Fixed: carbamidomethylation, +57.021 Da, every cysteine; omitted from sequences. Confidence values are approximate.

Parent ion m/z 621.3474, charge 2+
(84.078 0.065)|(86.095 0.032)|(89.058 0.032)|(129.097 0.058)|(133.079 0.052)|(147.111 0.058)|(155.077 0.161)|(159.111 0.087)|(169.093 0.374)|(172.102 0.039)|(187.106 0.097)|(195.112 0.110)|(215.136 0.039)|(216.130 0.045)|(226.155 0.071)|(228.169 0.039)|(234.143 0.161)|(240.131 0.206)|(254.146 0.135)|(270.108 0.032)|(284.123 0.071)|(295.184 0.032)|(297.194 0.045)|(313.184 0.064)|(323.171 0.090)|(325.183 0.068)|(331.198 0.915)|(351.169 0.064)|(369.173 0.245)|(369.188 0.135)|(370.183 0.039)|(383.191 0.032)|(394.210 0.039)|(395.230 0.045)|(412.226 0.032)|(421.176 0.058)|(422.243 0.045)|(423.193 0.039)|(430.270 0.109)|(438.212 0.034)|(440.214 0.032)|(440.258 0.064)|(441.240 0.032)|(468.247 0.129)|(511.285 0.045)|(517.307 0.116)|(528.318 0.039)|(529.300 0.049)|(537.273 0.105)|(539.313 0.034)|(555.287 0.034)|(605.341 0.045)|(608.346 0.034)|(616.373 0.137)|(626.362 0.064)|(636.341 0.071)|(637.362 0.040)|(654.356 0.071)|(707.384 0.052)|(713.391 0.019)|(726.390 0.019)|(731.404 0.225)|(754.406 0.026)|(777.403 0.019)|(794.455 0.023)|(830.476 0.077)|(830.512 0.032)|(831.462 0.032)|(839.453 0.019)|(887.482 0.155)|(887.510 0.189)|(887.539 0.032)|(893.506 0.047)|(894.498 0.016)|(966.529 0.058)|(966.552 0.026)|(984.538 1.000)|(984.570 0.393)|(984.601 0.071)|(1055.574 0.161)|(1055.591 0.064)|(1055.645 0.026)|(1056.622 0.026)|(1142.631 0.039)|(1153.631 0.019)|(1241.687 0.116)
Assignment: VSAPGVDVSVPSK, confident
Modified residues: none
Monoisotopic mass: 1240.6663 Da
Precursor error: +11.2 ppm
Matched intensity: 49%
Backbone bonds with an ion: 11 of 12
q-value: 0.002
Precursor neutral mass: 1240.680 Da
Residues whose order the peaks leave open: V1-S2
Interpreted peaks: 984.538 -> y(10), 331.198 -> y(3), 731.404 -> y(7), 240.131 -> b(3)-H2O, 234.143 -> y(2), 1055.574 -> y(11), 887.482 -> y(9), 616.373 -> y(6), 468.247 -> internal-PGVDV, 517.307 -> y(5), 430.270 -> y(4), 187.106 -> b(2), 159.111 -> a(2), 830.476 -> y(8), 313.184 -> y(3)-H2O, 147.111 -> y(1), 966.529 -> y(10)-H2O, 707.384 -> b(8)-H2O, 216.130 -> y(2)-H2O, 511.285 -> b(6), 394.210 -> b(5)-H2O, 412.226 -> b(5), 713.391 -> y(7)-H2O

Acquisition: The biological material was derived from Schistosoma haematobium. First in-depth proteomic characterisation of Schistosoma haematobium extracts that interact with the host: adult excretory/secretory products, adult tegument, egg excretory/secretory products and soluble egg antigens. Adult ES, tegument and egg ES were fractionated by OFFGEL electrophoresis into 24 fractions per replicate, while soluble egg antigen samples were digested in solution; numbers of replicates differ between extracts. Experimental condition: run type: fraction series; strain: Egyptian strain; extract: OFFGEL fraction, trypsin digest; fraction: 10. The enzyme used for digestion was trypsin. For these measurements the instrument was TripleTOF 5600.